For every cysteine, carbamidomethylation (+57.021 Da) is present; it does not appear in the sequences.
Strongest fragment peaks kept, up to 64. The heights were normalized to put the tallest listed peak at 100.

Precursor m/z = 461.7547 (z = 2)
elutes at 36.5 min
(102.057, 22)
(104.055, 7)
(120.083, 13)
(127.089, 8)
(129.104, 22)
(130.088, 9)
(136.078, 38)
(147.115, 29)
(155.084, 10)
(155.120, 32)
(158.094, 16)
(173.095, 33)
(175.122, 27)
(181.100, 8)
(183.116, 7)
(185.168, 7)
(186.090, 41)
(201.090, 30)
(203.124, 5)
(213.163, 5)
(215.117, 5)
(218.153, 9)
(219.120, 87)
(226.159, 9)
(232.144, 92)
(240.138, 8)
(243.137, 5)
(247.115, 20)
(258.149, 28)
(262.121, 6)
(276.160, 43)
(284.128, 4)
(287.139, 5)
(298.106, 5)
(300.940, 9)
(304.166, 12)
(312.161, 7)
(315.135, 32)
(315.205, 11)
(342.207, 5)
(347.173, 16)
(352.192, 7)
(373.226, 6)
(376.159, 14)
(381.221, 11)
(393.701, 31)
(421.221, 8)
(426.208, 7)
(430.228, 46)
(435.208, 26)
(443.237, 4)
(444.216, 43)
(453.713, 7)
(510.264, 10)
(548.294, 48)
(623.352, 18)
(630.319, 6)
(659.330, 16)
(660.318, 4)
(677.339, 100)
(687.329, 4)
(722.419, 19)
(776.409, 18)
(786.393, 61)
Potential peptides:
1) AEVLEYAK	0.99
Mods: none | Molecular formula: C42H67N9O14 | Monoisotopic mass: 921.4807 Da | Share of listed intensity explained: 19% | Cleavages seen: 6 of 7 | Protein match: Dihydrofolate reductase (dfrA, A0A1D2KV79) | Position in protein: 80-87 | Species: Brochothrix thermosphacta | Stretches of unproven order: A1-E2
Assignments:
(102.057, 22) immonium E
(104.055, 7) n/a
(120.083, 13) n/a
(127.089, 8) n/a
(129.104, 22) y1-18
(130.088, 9) y1-17
(136.078, 38) immonium Y
(147.115, 29) y1
(155.084, 10) n/a
(155.120, 32) n/a
(158.094, 16) n/a
(173.095, 33) a2
(175.122, 27) n/a
(181.100, 8) n/a
(183.116, 7) n/a
(185.168, 7) n/a
(186.090, 41) n/a
(201.090, 30) b2
(203.124, 5) n/a
(213.163, 5) n/a
(215.117, 5) n/a
(218.153, 9) y2
(219.120, 87) n/a
(226.159, 9) n/a
(232.144, 92) n/a
(240.138, 8) n/a
(243.137, 5) n/a
(247.115, 20) n/a
(258.149, 28) n/a
(262.121, 6) n/a
(276.160, 43) n/a
(284.128, 4) n/a
(287.139, 5) n/a
(298.106, 5) n/a
(300.940, 9) n/a
(304.166, 12) n/a
(312.161, 7) n/a
(315.135, 32) n/a
(315.205, 11) n/a
(342.207, 5) n/a
(347.173, 16) n/a
(352.192, 7) n/a
(373.226, 6) n/a
(376.159, 14) n/a
(381.221, 11) y3
(393.701, 31) n/a
(421.221, 8) n/a
(426.208, 7) n/a
(430.228, 46) n/a
(435.208, 26) n/a
(443.237, 4) n/a
(444.216, 43) n/a
(453.713, 7) n/a
(510.264, 10) y4
(548.294, 48) n/a
(623.352, 18) y5
(630.319, 6) n/a
(659.330, 16) n/a
(660.318, 4) n/a
(677.339, 100) n/a
(687.329, 4) n/a
(722.419, 19) y6
(776.409, 18) n/a
(786.393, 61) n/a
Looks chimeric with: M[Oxidation]VELMER (2+, m/z 462.23): y1 175.122, b2 247.115, y2 304.166, b3 376.159, y3 435.208, y4 548.294, y5 677.339, y6 776.409

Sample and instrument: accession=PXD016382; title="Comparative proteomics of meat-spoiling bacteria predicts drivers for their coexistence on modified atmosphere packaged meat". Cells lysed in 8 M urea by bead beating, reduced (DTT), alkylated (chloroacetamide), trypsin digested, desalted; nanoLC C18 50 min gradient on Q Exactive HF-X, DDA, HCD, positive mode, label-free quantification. The sample: material: bacterial cells; medium: meat simulation medium; time: exponential growth phase. The proteins were cleaved with trypsin. Measured on Q Exactive HF-X (HCD).